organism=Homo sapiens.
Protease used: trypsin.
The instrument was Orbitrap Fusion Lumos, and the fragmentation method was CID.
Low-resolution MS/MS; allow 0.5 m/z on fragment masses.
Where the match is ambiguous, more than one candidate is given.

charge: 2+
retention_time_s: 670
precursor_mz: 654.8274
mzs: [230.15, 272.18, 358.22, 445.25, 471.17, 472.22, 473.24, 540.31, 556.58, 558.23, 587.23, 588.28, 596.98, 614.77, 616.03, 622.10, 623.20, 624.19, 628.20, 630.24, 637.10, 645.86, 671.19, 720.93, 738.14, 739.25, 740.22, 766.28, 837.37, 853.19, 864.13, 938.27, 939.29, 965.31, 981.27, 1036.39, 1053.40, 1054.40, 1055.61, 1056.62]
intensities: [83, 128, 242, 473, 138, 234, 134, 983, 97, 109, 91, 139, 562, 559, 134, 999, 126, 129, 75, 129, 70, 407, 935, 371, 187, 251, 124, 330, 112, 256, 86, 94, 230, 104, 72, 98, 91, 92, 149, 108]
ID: (tmt)-QLS(ph)PEAQAR (0.99)
Mods: a TMT 6/10/11-plex tag on the N-terminus and phosphorylation on S3
Calculated monoisotopic mass: 1307.6438 Da
Matched intensity: 43%
Bond coverage: 4 of 8
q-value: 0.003
Source protein: PHD finger protein 14 (PHF14, O94880)
Location: 528-536
Taxon: Homo sapiens
Observed mass: 1307.640 Da
Matched peaks: [(540.31, "b3-H3PO4"), (671.19, "y6"), (445.25, "y4"), (645.86, "precursor-H2O++"), (766.28, "b5-H3PO4"), (853.19, "y8-H3PO4"), (358.22, "b1"), (471.17, "b2"), (837.37, "b6-H3PO4"), (965.31, "b7-H3PO4"), (1036.39, "b8-H3PO4"), (637.10, "b4-H3PO4")]